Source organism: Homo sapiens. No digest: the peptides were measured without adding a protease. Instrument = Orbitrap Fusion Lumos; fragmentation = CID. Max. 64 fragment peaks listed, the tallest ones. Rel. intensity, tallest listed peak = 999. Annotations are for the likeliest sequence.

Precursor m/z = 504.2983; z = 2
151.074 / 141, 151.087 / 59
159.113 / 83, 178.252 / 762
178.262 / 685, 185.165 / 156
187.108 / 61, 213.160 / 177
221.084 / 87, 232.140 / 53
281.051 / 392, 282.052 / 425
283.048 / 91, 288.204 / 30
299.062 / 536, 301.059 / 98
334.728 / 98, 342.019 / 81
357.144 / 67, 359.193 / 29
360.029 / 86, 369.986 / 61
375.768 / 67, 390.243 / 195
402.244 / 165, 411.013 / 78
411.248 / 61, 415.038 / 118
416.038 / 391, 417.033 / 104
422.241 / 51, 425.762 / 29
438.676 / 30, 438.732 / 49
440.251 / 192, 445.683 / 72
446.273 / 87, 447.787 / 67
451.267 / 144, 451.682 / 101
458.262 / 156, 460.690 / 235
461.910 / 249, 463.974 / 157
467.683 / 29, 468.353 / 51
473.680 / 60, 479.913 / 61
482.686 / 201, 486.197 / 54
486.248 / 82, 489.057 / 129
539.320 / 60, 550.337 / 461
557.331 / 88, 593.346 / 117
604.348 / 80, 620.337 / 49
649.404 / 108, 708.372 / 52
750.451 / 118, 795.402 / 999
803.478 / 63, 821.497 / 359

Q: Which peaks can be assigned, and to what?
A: 159.113 (a2) | 187.108 (b2) | 288.204 (y2) | 359.193 (b4) | 402.244 (y7-H2O++) | 411.248 (y7++) | 440.251 (b5-H2O) | 451.267 (y3) | 458.262 (b5) | 539.320 (b6-H2O) | 550.337 (y4) | 557.331 (b6) | 649.404 (y5) | 750.451 (y6) | 803.478 (y7-H2O) | 821.497 (y7)

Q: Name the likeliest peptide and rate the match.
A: {"SVATVVYLR": "99%"}

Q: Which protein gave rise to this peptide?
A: Replication protein A 70 kDa DNA-binding subunit (RPA1, P27694), residues 464 to 472.